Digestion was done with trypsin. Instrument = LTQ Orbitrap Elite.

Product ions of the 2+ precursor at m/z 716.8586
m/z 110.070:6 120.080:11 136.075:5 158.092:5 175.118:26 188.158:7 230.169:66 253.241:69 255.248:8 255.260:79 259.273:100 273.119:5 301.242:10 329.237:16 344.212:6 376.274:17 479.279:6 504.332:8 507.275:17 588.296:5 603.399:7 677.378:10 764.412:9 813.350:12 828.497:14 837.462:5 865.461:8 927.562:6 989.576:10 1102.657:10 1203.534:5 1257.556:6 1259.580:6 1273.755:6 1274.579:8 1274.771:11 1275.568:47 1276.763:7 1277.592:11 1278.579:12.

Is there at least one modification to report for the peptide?
Yes. Modification entry: a TMT 6/10/11-plex tag on the N-terminus.

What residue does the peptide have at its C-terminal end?
Arginine (R).

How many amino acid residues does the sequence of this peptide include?
Its length is 11 residues.

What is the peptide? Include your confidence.
[TMT6plex]-GGYIGSTMFDR
Assignment confidence: 99%

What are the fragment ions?
175.118: y1
813.350: y7
344.212: b2
507.275: b3
677.378: b5
764.412: b6
865.461: b7
158.092: y1-NH3
273.119: y2-NH3
479.279: a3
837.462: a7
120.080: immonium F
136.075: immonium Y
230.169: cleaved tag

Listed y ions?
y1 and y7.

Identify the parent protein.
E2 NEDD8-conjugating enzyme (MGAL_10B077453, A0A8B6CLG9), residues 170 to 180.

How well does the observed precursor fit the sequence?
Since the calculated m/z is 716.8582, the error works out to +0.5 ppm.